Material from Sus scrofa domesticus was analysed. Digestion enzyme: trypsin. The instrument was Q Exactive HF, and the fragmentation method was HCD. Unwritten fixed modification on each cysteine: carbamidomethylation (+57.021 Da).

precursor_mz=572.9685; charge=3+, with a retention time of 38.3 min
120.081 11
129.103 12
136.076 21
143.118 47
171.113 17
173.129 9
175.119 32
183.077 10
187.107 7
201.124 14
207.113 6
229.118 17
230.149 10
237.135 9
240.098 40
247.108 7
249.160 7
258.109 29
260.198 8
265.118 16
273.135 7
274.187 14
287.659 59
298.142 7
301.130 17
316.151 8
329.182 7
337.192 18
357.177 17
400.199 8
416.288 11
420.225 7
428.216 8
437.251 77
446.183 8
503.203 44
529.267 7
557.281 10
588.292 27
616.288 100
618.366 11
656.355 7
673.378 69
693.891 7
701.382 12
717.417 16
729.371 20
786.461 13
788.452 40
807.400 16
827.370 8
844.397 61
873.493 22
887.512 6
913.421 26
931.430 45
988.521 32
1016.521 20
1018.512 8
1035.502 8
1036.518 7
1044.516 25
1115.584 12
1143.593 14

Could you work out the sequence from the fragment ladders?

Taking the precursor at m/z 572.9685 with its charge of 3+, we get a neutral mass of 1715.884 Da.

Reading the y ions from the C-terminus, with water plus a proton (19.018) as the start:
y1 175.119: +156.101 = R
y2 274.187: +99.068 = V
y3 437.251: +163.064 = Y
y5 673.378: +236.127 = perhaps H + V (order unknown)
y6 786.461: +113.083 = L/I
y7 873.493: +87.032 = S
y8 988.521: +115.028 = D
Intact peptide (MH+) less the final y ion: 728.37 = an unassigned stretch

In the b series, reading runs from the N-terminus and begins at a proton (1.007):
b? 446.183: +445.176 = an unassigned stretch
b? 503.203: +57.020 = G
b? 616.288: +113.085 = L/I
b? 729.371: +113.083 = L/I
b? 844.397: +115.026 = D
b? 931.430: +87.033 = S
b? 1044.516: +113.086 = L/I
b? 1143.593: +99.077 = V

Given the precursor mass, the b ion at 1143.593 and the y ion at 437.251 break bonds that are 137.05 apart: H

Together the steps give <445.176>GLLDSLVHYVR, with each open stretch written as its mass. L stands for leucine or isoleucine, which have the same mass.

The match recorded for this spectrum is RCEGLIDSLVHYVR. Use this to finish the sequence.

RC[+57.0215]E accounts for the 445.176 gap (calc. 445.174).
Calculated mass 1715.878 Da; observed 1715.884 Da.

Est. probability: 99%
Peak labels:
136.076  immonium Y
143.118  int(GL-CO)
171.113  int(GL)
173.129  int(SL-CO)
175.119  y1
201.124  int(SL)
229.118  int(ID)
237.135  int(VH)
273.135  int(HY-CO)
274.187  y2
287.659  y4++
298.142  int(IDS-H2O)
301.130  int(HY)
316.151  int(IDS)
337.192  y5++
400.199  int(VHY)
420.225  y3-NH3
437.251  y3
446.183  b3
503.203  b4
557.281  y4-NH3
588.292  a5
616.288  b5
656.355  y5-NH3
673.378  y5
729.371  b6
786.461  y6
827.370  b7-NH3
844.397  b7
873.493  y7
913.421  b8-H2O
931.430  b8
988.521  y8
1016.521  a9
1044.516  b9
1115.584  a10
1143.593  b10